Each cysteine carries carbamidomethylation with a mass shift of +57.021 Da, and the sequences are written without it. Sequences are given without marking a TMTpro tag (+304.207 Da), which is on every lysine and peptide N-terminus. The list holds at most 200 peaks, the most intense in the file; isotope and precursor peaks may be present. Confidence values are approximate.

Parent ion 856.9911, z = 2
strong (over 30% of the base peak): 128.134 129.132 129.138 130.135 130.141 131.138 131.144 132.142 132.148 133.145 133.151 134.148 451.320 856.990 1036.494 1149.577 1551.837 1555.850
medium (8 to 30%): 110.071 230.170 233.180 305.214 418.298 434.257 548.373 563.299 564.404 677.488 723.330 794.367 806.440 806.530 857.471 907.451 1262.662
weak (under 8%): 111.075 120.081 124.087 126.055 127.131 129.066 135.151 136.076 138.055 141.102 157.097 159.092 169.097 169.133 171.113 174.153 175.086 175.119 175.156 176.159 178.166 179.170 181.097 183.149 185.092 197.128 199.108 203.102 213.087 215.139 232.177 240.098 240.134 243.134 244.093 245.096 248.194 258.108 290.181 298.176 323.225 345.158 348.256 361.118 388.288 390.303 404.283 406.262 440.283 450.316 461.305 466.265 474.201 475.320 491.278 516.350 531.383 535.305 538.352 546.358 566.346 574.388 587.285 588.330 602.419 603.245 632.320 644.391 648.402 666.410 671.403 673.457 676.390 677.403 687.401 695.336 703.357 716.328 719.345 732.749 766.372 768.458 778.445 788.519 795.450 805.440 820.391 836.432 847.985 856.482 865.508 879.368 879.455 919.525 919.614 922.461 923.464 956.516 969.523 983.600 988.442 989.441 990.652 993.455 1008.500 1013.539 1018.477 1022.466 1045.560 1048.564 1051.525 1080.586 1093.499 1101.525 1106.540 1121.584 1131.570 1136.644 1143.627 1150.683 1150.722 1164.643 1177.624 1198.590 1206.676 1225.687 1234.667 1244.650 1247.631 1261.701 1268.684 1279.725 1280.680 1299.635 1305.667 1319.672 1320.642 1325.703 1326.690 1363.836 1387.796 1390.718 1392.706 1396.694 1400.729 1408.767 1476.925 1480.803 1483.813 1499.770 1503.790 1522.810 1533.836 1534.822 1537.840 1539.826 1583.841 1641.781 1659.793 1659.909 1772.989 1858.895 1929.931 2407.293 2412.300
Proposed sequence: EECALEIIK, 0.99
Mods: only the fixed ones
Calculated mass: 1711.9676 Da
Precursor error: +0.1 ppm
Matched intensity: 76%
Bonds covered: 8 of 8
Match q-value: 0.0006
Identified fragments: 127.131 -> reporter, 128.134 -> reporter, 129.132 -> reporter, 129.138 -> reporter, 130.135 -> reporter, 130.141 -> reporter, 131.138 -> reporter, 131.144 -> reporter, 132.142 -> reporter, 132.148 -> reporter, 133.145 -> reporter, 133.151 -> reporter, 134.148 -> reporter, 135.151 -> reporter, 215.139 -> internal LE-CO, 243.134 -> internal LE, 305.214 -> whole tag, 345.158 -> internal CAL, 361.118 -> internal ECA, 406.262 -> a1, 434.257 -> b1, 451.320 -> y1, 474.201 -> internal ECAL, 535.305 -> a2, 563.299 -> b2, 564.404 -> y2, 677.488 -> y3, 695.336 -> a3, 723.330 -> b3, 766.372 -> a4, 788.519 -> y4-H2O, 794.367 -> b4, 806.530 -> y4, 847.985 -> parent-H2O²⁺, 856.990 -> parent²⁺, 879.455 -> a5, 907.451 -> b5, 919.614 -> y5, 990.652 -> y6, 1008.500 -> a6, 1018.477 -> b6-H2O, 1036.494 -> b6, 1121.584 -> a7, 1131.570 -> b7-H2O, 1149.577 -> b7, 1150.683 -> y7, 1234.667 -> a8, 1244.650 -> b8-H2O, 1262.662 -> b8, 1279.725 -> y8

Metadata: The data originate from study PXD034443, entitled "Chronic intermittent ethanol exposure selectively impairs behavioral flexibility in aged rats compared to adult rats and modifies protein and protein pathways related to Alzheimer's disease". In terms of species, the sample is from Rattus norvegicus. Recorded for this sample: material: hippocampus; time: aged (70 weeks old at start); tmt mix: ethanol gavage and water gavage rats; fraction: 19. Protease for the digest: trypsin. Instrument = Q Exactive HF.